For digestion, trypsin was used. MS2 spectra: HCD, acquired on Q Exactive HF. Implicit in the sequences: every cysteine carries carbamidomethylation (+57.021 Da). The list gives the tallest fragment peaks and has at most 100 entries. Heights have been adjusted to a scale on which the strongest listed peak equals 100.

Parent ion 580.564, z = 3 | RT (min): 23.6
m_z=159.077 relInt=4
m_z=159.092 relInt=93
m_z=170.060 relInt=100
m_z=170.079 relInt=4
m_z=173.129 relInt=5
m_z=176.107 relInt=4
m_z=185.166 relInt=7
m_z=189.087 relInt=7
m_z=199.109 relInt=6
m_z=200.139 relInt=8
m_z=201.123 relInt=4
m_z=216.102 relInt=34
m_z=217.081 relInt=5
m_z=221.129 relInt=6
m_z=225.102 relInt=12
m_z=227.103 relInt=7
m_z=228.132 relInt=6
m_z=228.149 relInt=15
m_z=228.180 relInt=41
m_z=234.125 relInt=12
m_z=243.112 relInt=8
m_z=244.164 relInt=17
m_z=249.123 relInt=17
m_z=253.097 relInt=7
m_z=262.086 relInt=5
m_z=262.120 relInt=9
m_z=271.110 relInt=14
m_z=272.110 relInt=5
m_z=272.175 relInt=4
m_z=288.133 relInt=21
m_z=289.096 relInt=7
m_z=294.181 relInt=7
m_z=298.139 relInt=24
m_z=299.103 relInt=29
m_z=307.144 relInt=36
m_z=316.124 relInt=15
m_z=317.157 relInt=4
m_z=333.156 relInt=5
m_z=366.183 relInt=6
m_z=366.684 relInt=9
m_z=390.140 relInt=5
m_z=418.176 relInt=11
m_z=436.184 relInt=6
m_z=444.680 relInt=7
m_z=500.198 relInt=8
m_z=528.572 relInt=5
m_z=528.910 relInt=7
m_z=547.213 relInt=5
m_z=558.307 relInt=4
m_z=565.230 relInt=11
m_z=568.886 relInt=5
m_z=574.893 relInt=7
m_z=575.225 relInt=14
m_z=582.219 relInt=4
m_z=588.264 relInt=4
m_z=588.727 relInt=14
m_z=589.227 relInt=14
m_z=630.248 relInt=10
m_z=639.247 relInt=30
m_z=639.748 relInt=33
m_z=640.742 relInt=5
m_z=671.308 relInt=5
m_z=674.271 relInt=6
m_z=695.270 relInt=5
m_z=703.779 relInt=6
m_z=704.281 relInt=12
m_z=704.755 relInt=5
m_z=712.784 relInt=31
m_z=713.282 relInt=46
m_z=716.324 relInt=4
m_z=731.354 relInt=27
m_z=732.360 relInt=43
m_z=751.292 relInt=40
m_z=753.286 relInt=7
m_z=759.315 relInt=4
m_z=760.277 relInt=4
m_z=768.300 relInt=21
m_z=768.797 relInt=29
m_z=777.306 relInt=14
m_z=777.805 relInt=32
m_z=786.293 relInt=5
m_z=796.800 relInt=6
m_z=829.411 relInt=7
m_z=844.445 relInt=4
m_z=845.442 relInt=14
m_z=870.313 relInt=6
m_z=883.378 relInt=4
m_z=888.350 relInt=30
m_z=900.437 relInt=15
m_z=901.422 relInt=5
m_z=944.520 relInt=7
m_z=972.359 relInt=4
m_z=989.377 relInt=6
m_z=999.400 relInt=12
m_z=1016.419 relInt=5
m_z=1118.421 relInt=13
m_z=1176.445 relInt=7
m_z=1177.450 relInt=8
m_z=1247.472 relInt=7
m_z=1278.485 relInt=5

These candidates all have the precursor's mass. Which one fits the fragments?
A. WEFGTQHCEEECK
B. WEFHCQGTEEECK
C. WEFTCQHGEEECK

Choice C, WEFTCQHGEEECK. Ion types: b and y; matched: 7 for A, 10 for B and 14 for C.

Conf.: confident
Assigned peaks: 159.092 imm(W), 288.133 a_2, 307.144 y_2, 316.124 b_2, 418.176 y_3-H2O, 436.184 y_3, 444.680 y_7(2+), 500.198 y_8-NH3(2+), 547.213 y_4-H2O, 565.230 y_4, 574.893 prec-NH3(3+), 575.225 prec-NH3(3+) M+1, 588.727 y_9(2+), 589.227 y_9(2+) M+1, 630.248 y_10-H2O(2+), 639.247 y_10(2+), 639.748 y_10(2+) M+1, 703.779 y_11-H2O(2+), 704.281 y_11-NH3(2+), 712.784 y_11(2+), 713.282 y_11(2+) M+1, 751.292 y_6, 768.300 y_12-H2O(2+), 768.797 y_12-NH3(2+), 777.306 y_12(2+), 888.350 y_7, 972.359 b_7-NH3, 989.377 b_7, 999.400 y_8-NH3, 1016.419 y_8, 1176.445 y_9, 1177.450 y_9 M+1